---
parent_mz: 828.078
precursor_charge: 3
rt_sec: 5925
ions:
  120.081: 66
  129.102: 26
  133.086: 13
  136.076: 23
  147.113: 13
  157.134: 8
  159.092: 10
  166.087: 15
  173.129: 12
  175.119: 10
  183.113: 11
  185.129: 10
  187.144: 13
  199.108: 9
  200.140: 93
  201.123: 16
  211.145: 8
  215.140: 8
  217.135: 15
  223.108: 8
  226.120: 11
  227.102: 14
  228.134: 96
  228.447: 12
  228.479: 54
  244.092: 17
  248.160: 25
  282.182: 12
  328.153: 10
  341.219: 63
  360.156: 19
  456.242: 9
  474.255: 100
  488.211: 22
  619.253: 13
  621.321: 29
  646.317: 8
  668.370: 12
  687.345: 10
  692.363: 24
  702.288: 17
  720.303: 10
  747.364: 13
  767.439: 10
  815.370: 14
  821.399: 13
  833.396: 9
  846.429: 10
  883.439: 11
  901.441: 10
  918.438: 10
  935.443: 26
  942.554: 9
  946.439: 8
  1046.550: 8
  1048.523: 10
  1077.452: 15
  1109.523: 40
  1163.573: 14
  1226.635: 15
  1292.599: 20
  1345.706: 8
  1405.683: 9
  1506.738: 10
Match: RATPIEVLCENFPEEMATYLR
Certainty: 90%
Also possible: none close
Modifications: none
Formula: C109H172N28O34S2
Theoretical neutral mass: 2481.2032 Da
Cleavages seen: 7 of 20
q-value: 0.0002
Measured neutral mass: 2481.212 Da
Fragment annotation: 120.081 -> immonium F; 136.076 -> immonium Y; 175.119 -> y1; 668.370 -> b6; 687.345 -> b12^2+; 767.439 -> b7; 883.439 -> y7; 1109.523 -> y9; 1163.573 -> y20^2+; 1226.635 -> b11

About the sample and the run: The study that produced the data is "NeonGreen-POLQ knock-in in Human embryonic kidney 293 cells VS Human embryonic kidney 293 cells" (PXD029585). organism=Homo sapiens. Experimental condition: strain: HEK-293T; material: nuclear extract; extract: mNeonGreen-Trap immunoprecipitation. Digestion enzyme: trypsin. Instrument used: Orbitrap Exploris 480. Fragmentation used: HCD.